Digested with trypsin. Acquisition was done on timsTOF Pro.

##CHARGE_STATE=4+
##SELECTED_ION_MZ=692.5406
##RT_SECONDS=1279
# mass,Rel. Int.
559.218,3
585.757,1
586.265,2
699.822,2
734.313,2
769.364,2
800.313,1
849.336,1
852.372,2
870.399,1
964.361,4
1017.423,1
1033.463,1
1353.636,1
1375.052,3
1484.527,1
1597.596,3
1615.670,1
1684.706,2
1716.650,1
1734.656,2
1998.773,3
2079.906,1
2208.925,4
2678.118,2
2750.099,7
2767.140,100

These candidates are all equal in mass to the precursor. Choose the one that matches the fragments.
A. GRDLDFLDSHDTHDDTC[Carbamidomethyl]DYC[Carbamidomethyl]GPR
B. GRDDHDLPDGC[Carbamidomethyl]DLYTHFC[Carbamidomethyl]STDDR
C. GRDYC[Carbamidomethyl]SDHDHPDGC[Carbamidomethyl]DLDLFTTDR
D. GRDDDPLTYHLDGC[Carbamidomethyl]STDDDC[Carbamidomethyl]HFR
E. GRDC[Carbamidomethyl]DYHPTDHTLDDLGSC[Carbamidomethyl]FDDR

Chosen: D (GRDDDPLTYHLDGC[Carbamidomethyl]STDDDC[Carbamidomethyl]HFR). Matching b and y ions: 0 for A, 0 for B, 0 for C, 15 for D and 0 for E.

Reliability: very high, 99%
Annotation: y5 (734.313), y6 (849.336), y7 (964.361), y12 (1484.527), y13 (1597.596), y14 (1734.656), y16 (1998.773), y18 (2208.925), b5 (559.218), b8 (870.399), b9 (1033.463), b10 2+ (585.757), b12 2+ (699.822), b14 (1615.670), b18 2+ (1017.423), y14-H2O (1716.650), b8-H2O (852.372), b15-H2O (1684.706), parent (2767.140)